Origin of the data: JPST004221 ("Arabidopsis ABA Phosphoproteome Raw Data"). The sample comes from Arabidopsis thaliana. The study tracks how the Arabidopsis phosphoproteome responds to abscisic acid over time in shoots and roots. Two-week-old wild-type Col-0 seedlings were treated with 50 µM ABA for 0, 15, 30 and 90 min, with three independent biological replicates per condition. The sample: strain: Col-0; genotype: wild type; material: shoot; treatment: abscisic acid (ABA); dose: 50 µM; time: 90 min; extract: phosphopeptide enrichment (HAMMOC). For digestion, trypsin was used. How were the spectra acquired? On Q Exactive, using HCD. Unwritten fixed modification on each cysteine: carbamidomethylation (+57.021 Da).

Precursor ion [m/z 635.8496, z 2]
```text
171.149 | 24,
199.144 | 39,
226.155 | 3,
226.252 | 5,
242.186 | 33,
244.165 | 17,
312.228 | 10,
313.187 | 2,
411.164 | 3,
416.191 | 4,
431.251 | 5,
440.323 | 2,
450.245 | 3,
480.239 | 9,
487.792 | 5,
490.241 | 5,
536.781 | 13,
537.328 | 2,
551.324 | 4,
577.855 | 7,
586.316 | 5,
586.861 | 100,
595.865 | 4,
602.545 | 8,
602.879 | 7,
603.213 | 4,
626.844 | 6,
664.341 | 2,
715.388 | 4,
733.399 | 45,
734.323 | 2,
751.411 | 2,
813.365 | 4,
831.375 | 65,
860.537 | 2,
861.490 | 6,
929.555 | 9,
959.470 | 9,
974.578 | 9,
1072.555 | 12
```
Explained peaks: 244.165 y_2 +PK; 411.164 y_3 +S[Phospho]; 734.323 y_6 +VSH; 831.375 y_7 +P; 416.191 y_7^2+; 959.470 y_8 +K; 480.239 y_8^2+; 1072.555 y_9 +L; 536.781 y_9^2+; 586.316 y_10^2+ +V; 199.144 b_2 +VV; 312.228 b_3 +L; 440.323 b_4 +K; 860.537 b_8; 226.155 y_2-H2O; 313.187 y_3-H3PO4; 450.245 y_4-H3PO4; 733.399 y_7-H3PO4; 813.365 y_7-H2O; 861.490 y_8-H3PO4; 431.251 y_8-H3PO4^2+; 974.578 y_9-H3PO4; 487.792 y_9-H3PO4^2+; 537.328 y_10-H3PO4^2+; 929.555 b_9-H3PO4; 171.149 a_2; 586.861 prec-H3PO4^2+; 626.844 prec-H2O^2+; 242.186 LK internal
Candidates:
1) VVLKPVSHS[Phospho]PK: near certain
Mods: phosphorylation on S9; Bonds covered: 7 of 10; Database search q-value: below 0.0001